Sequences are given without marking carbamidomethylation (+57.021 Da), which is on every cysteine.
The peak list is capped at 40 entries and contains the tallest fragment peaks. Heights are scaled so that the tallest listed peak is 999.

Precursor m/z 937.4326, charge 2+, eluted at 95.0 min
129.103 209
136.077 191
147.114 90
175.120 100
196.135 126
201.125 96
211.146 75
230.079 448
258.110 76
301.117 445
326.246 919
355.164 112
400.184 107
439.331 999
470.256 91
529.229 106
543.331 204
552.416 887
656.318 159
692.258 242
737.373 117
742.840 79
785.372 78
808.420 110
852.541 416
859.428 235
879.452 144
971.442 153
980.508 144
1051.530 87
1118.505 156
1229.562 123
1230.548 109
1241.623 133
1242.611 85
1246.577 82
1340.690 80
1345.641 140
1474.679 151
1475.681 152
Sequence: DNAVEVQFWEGEWHK (confident)
PTMs: none; Molecular formula: C86H116N22O26; Bonds covered: 11 of 14; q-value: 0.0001; Organism: Ixodes scapularis
Fragment assignments: 129.103 y1-H2O+ | 147.114 y1+ | 230.079 b2+ | 301.117 b3+ | 400.184 b4+ | 470.256 y3+ | 529.229 b5+ | 656.318 y5+ | 785.372 y6+ | 971.442 y7+ | 1118.505 y8+ | 1229.562 y9-NH3+ | 1246.577 y9+ | 1345.641 y10+ | 1474.679 y11+ | 1475.681 y11+ 13C

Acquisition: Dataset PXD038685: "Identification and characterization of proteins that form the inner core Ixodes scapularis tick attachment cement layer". Organisms in this study: Ixodes scapularis and Oryctolagus cuniculus. Experimental condition: extract: urea protein extract, trypsin digest. Digestion: trypsin. The instrument was Q Exactive HF.